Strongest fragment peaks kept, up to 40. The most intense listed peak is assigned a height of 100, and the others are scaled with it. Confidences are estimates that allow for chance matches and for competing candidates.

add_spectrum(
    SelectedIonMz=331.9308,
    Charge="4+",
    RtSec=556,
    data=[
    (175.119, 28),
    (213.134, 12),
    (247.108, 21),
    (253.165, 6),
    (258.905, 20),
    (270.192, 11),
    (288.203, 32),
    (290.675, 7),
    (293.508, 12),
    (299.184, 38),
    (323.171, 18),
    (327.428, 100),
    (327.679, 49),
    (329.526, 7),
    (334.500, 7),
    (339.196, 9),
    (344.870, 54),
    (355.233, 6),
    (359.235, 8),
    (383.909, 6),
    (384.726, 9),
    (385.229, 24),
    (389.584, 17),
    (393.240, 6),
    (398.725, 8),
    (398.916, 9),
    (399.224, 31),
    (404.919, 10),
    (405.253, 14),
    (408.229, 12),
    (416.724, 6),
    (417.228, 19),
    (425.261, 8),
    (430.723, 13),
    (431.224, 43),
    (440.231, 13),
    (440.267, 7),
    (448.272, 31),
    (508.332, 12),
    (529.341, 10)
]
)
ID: EYHWRKHLR (confidence 99%)
Modified residues: none | Calculated monoisotopic mass: 1323.6949 Da | Error: -0.6 ppm | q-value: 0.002 | Taxon: Homo sapiens | Order not shown by the fragments: R5-K6
Marked peaks: [(175.119, "y1"), (213.134, "y3^2+"), (258.905, "y7^4+"), (270.192, "y2-18"), (288.203, "y2"), (299.184, "y6^3+"), (327.428, "precursor-18^4+"), (327.679, "precursor-18^4+ 13C"), (344.870, "y7^3+"), (355.233, "y5^2+"), (399.224, "y8^3+"), (425.261, "y3"), (448.272, "y6^2+")]

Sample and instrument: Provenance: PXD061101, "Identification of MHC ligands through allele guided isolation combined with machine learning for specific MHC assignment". The sample derives from Homo sapiens. The study tests how the acetonitrile concentration used to elute MHC class I ligands from C18 cartridges changes which ligands are recovered, including modified peptides and allele-specific ligands. Immunoprecipitated MHC eluates from one cell line lysate were split and eluted with 5%, 20%, 35%, 50% acetonitrile or a sequential mix. The data also support a new MHC class I ligand prediction algorithm. The sample: strain: LP-1; material: cell line MHC class I immunopeptides; extract: sequential acetonitrile elution (mix). Was there a digestion step? No, the peptides were measured without protease treatment. Recorded with HCD fragmentation (instrument: Q Exactive).